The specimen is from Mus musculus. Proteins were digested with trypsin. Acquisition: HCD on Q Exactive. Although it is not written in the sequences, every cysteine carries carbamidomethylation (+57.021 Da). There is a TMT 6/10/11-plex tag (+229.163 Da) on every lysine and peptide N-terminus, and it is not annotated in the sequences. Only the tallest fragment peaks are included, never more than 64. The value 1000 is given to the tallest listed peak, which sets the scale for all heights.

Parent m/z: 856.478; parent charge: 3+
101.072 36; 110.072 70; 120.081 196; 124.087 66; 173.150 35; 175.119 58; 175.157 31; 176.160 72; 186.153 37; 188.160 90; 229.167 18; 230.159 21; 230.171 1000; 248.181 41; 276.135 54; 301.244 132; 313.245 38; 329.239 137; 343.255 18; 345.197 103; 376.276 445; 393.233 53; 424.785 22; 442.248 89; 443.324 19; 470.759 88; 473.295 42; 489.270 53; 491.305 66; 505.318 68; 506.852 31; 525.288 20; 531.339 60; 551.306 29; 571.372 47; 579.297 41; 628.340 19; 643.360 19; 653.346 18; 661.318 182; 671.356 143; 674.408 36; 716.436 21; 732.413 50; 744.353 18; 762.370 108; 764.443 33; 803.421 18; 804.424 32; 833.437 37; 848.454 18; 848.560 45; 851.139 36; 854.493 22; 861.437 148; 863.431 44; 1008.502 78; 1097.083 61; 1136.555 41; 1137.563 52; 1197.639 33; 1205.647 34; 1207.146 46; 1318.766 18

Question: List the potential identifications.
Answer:
1. VCGDTVFQLQENVKDK, high

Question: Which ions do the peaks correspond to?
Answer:
101.072 → imm. Q
120.081 → imm. F
230.171 → whole tag
301.244 → a1+
329.239 → b1+
376.276 → y1+
424.785 → y3++
473.295 → y2-H2O+
489.270 → b2+
491.305 → y2+
531.339 → y5++
661.318 → b4+
716.436 → y8++
744.353 → b5-H2O+
762.370 → b5+
833.437 → a6+
848.560 → y3+
861.437 → b6+
1008.502 → b7+
1136.555 → b8+
1137.563 → b8+ 13C
1318.766 → y7+

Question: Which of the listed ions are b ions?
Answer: b1, b2, b4, b5, b6, b7 and b8.